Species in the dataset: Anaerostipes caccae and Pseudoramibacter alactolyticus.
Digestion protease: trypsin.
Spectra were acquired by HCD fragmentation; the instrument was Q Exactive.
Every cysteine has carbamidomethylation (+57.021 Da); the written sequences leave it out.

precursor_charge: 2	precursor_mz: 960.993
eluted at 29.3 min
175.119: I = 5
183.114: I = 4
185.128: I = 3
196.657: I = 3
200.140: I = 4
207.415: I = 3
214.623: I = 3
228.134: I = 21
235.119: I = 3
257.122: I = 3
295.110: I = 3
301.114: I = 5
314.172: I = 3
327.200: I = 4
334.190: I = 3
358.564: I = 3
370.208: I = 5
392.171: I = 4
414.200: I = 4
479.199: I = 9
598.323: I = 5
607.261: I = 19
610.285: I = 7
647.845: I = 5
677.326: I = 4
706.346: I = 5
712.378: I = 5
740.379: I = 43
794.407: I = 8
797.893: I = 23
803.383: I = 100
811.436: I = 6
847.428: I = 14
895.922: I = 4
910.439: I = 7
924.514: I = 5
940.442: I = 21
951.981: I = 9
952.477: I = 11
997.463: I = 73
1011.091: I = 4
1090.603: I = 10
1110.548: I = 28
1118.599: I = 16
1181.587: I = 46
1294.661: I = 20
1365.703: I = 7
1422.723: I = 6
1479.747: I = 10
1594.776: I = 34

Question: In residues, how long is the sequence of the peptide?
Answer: 20 residues long.

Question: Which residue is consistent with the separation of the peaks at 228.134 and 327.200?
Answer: The gap amounts to 99.066; the matching residue is valine (V) at residue mass 99.068.

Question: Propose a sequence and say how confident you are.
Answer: LNVN(+0.98)GGAIAIGHPVGASGCR - 0.99

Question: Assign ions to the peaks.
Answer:
y8	803.38
y10	997.46
y12	1181.59
y16^2+	740.38
y17	1594.78
y11	1110.55
y17^2+	797.89
y9	940.44
b2	228.13
y13	1294.66
y6	607.26
b12	1118.60
y18^2+	847.43
precursor-NH3^2+	952.48
y16	1479.75
a12	1090.60
y4	479.20
precursor-H2O^2+	951.98
b9-NH3	794.41
y14	1365.70
b7-NH3	610.29
y15	1422.72
b9	811.44
y1	175.12
int. N(+0.98)GGA	301.11
b10	924.51
y3	392.17
a2	200.14
b3	327.20
int. HP	235.12
int. AI	185.13